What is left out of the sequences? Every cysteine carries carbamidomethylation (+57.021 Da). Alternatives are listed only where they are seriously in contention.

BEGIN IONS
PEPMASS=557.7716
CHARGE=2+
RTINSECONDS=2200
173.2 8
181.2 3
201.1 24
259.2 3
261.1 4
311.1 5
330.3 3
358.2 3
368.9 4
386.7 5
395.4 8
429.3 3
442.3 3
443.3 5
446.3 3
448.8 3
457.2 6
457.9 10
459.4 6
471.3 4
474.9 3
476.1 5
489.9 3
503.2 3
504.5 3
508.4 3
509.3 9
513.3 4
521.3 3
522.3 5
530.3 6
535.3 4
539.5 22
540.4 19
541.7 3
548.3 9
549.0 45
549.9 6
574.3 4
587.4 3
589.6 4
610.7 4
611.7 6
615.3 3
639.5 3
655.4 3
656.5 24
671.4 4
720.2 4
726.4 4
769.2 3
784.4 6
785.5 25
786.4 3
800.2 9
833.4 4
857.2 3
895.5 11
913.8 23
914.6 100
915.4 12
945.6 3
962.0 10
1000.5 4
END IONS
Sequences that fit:
* AEEEFNIEK(+6.02) (0.99)
Modified residues: a heavy SILAC label on K9; Elemental formula: C42[13C]6H73N11O19; Monoisotopic mass: 1113.5285 Da; Error: +0.1 ppm; Share of listed intensity explained: 52%; Backbone bonds with an ion: 6 of 8; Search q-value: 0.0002
Matched peaks:
* 914.6 = y7
* 549.0 = precursor-H2O^2+
* 785.5 = y6
* 201.1 = b2
* 656.5 = y5
* 915.4 = y7 isotope
* 457.9 = y7^2+
* 509.3 = y4
* 173.2 = a2
* 395.4 = y3
* 459.4 = b4
* 833.4 = b7
* 786.4 = y6 isotope
* 330.3 = b3
* 639.5 = y5-NH3

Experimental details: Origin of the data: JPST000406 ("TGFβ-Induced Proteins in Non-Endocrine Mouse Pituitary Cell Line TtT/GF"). The sample analysed here came from Mus musculus. Protease: trypsin. Note that the instrument was LTQ Orbitrap. The fragment scans are low resolution (about ±0.5 m/z).